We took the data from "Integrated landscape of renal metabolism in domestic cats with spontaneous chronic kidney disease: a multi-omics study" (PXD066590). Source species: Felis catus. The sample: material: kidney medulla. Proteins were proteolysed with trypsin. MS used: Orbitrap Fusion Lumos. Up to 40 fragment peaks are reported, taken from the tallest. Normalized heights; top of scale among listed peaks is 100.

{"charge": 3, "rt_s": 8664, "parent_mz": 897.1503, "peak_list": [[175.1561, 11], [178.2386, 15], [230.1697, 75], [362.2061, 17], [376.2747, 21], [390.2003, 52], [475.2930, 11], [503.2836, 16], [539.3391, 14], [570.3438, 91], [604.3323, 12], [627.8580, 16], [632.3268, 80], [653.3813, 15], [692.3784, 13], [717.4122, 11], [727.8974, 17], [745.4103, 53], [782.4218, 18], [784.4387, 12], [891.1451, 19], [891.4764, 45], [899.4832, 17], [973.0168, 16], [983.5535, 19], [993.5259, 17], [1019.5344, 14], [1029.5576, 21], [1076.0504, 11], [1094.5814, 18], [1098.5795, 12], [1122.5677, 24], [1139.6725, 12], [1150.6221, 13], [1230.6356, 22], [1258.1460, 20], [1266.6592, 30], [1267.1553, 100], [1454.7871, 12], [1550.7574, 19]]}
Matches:
  (+229.16)-C(+57.02)LELFTELAEDK(+229.16)ENYK(+229.16) 0.99
Formula: C112[13C]12H196N23[15N]3O37S | Calculated monoisotopic mass: 2688.4289 Da | Mass error: +0.1 ppm | Organism: Felis catus | Neutral mass: 2688.429 Da
Explained peaks: y5++ (570.34) | b3 (632.33) | cleaved tag (230.17) | b4 (745.41) | b1 (390.20) | precursor-NH3+++ (891.48) | b7 (1122.57) | y1 (376.27) | y13++ (1029.56) | b11 (1550.76) | precursor-H2O+++ (891.15) | y4 (782.42) | y11++ (899.48) | y8++ (727.90) | b6 (993.53) | a1 (362.21) | b2 (503.28) | y12++ (973.02) | y6++ (627.86) | y3 (653.38) | y2 (539.34) | y15++ (1150.62) | y7++ (692.38) | y5 (1139.67) | y9++ (784.44) | a3 (604.33) | y8 (1454.79) | b14++ (1076.05) | a2 (475.29) | a4 (717.41)